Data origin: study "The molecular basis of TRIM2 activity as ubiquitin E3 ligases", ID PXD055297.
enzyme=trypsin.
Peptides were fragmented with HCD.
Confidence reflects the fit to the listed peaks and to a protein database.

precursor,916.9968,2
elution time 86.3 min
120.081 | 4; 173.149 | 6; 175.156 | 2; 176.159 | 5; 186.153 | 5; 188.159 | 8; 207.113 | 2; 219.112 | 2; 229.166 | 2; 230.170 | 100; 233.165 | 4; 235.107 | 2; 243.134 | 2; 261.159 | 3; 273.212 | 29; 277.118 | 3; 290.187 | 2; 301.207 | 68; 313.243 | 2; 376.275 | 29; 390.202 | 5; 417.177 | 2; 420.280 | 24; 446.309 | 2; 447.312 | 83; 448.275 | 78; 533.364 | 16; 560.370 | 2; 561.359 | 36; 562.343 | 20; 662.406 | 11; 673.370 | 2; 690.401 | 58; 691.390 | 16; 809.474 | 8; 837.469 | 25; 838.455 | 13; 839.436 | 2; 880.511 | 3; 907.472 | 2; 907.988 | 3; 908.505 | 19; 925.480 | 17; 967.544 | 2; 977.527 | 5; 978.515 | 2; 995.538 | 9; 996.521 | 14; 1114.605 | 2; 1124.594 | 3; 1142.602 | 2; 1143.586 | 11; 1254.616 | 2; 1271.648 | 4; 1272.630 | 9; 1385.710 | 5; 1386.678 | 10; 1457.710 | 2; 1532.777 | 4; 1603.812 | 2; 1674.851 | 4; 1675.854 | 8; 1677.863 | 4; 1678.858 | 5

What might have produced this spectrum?
- (tmt)-AFIEFASFEDAK(tmt) (very high)

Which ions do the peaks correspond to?
y1 (376.275); y2 (447.312); y3 (562.343); y5 (838.455); y6 (925.480); y7 (996.521); y8 (1143.586); y9 (1272.630); y10 (1385.710); y11 (1532.777); b1 (301.207); b2 (448.275); b3 (561.359); b4 (690.401); b5 (837.469); b6 (908.505); b7 (995.538); b8 (1142.602); b9 (1271.648); b10 (1386.678); b11 (1457.710); y4-H2O (673.370); y6-H2O (907.472); y7-H2O (978.515); y9-H2O (1254.616); b7-H2O (977.527); b8-H2O (1124.594); a1 (273.212); a2 (420.280); a3 (533.364); a4 (662.406); a5 (809.474); a6 (880.511); a7 (967.544); a8 (1114.605); precursor-H2O 2+ (907.988); internal SF-CO (207.113); internal FA (219.112); internal FI-CO (233.165); internal SF (235.107); internal IE (243.134); internal FI (261.159); internal EF (277.118); internal FIE (390.202); Imm-F (120.081); whole tag (230.170)

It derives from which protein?
Nucleolin (NCL, P19338, Homo sapiens), residues 526 to 537 (not unique: other genes encoding it, 1).

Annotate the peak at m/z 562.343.
m/z 562.343 is labelled y3, which refers to the last 3 residues (DAK), charge 1+.

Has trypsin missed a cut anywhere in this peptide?
It has none.